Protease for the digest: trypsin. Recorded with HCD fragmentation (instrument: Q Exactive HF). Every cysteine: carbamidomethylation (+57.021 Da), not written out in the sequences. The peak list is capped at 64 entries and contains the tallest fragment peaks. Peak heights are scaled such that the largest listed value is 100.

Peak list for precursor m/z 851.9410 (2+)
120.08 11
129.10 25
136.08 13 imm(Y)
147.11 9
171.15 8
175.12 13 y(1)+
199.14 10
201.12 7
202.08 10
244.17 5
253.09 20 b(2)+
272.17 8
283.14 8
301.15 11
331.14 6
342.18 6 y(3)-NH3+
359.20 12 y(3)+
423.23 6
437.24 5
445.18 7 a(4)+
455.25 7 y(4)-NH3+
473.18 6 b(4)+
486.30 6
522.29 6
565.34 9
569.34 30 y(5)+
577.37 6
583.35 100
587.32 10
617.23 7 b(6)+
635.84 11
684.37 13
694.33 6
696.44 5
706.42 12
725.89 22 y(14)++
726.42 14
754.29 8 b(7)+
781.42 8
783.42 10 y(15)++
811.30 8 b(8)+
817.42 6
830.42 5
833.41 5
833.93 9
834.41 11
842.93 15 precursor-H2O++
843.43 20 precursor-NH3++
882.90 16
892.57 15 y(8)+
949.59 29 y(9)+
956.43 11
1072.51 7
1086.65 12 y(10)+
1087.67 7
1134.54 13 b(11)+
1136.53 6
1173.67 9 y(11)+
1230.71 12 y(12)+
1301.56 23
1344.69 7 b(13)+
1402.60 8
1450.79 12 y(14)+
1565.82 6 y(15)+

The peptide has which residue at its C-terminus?
It is arginine (R).

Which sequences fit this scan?
- HDGYGSHGPLLPLPSR: confident, 99%

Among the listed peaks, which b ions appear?
b2, b4, b6, b7, b8, b11 and b13.

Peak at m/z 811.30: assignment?
mz=811.30; ion=b(8)+; description=the first 8 residues (HDGYGSHG), charge 1+